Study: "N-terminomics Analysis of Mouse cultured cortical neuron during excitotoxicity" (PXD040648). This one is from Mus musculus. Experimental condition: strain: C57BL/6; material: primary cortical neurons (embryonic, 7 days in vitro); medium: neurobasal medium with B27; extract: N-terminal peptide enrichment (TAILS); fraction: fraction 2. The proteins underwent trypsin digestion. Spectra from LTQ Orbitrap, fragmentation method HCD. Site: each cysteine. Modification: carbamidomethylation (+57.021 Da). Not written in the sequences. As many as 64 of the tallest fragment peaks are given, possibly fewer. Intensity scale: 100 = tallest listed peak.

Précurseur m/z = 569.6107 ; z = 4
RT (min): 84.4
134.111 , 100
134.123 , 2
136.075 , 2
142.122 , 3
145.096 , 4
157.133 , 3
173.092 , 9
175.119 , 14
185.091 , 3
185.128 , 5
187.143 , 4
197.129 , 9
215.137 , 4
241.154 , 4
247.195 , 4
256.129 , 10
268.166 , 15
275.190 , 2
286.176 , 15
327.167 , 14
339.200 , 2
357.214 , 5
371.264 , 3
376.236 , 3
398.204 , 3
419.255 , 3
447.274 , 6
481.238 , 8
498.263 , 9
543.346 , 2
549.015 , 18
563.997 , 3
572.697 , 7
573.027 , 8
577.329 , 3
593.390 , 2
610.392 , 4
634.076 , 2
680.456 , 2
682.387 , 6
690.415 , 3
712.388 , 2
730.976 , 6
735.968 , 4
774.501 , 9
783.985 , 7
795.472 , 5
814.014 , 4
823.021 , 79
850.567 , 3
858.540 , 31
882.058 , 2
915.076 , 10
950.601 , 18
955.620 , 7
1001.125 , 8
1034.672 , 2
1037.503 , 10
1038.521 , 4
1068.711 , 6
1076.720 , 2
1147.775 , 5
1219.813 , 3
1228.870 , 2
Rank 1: [Dimethyl:2H(4)]-EITALAPSTMK[Dimethyl:2H(4)]IK[Dimethyl:2H(4)]IIAPPER 90%
Mods: a deuterated dimethyl label on the N-terminus, a deuterated dimethyl label on K11 and a deuterated dimethyl label on K13
Chemical formula: C104H171[2H]12N25O28S
Theoretical neutral mass: 2274.4138 Da
Bonds covered: 15 of 19
Measured neutral mass: 2274.414 Da
Stretches of unproven order: E1-I2, I15-A16, P17-E19
Annotation:
a1	134.111
int(TA-CO)	145.096
int(AL-CO)	157.133
int(TA)	173.092
y1	175.119
int(PS)	185.091
int(AL)	185.128
int(IT-CO)	187.143
int(IT-H2O)	197.129
int(IT)	215.137
a2	247.195
int(APS)	256.129
int(ITA-H2O)	268.166
b2	275.190
int(ITA)	286.176
int(TALA)	357.214
b3	376.236
b4	447.274
y4-NH3	481.238
y4	498.263
y14+++	549.015
y15+++	572.697
y15+++ isotope	573.027
int(PSTMK[Dimethyl:2H(4)])	577.329
b16+++	593.390
y16+++	610.392
y17+++	634.076
y11++	680.456
y6	682.387
int(PSTMK[Dimethyl:2H(4)]I)	690.415
y12++	730.976
y13++	774.501
y7	795.472
y14-H2O++	814.014
y14++	823.021
y15++	858.540
y16++	915.076
y17++	950.601
y8	955.620
y18++	1001.125
y9	1068.711
y10	1228.870